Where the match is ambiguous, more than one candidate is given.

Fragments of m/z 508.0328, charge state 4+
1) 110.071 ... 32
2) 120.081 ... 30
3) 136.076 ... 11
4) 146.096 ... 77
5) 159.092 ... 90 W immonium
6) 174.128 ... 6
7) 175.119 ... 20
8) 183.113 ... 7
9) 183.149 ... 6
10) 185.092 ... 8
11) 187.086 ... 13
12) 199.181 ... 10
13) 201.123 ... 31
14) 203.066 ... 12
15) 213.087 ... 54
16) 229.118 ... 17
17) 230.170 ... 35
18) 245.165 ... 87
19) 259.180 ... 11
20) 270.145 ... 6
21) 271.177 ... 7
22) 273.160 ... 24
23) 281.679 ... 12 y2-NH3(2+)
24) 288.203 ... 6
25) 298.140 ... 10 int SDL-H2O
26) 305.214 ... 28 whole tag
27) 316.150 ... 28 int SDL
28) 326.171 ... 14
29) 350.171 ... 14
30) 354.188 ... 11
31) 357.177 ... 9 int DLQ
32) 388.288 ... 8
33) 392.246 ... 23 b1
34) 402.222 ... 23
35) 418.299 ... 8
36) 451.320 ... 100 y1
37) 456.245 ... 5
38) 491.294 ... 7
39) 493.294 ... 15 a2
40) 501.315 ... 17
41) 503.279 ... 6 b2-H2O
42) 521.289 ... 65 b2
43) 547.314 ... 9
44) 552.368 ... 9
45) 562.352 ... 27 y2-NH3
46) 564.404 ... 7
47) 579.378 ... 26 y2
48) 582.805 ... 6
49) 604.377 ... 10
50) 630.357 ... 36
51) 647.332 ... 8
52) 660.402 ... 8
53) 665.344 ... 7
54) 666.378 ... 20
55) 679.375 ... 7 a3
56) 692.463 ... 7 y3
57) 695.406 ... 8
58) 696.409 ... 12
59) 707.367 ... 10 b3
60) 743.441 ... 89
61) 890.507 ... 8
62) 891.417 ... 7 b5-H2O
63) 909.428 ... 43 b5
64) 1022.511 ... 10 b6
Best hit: (+304.21)-SEWSDLLSDLQK(+304.21)
Probability: 99%
Formula: C78[13C]14H147N17[15N]4O29; Mass error: -0.2 ppm; Matched intensity: 38%; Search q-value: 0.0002; From protein: ATP-dependent 6-phosphofructokinase, muscle type (PFKM, P08237); Protein positions: 130-141; Precursor neutral mass: 2028.102 Da; Order taken from the database: S4-D5, L7-D9

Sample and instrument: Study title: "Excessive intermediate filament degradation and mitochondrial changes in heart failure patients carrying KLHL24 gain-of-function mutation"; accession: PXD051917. Source species: Homo sapiens. Proteolysis was carried out with trypsin. How were the spectra acquired? On Orbitrap Exploris 480, using HCD.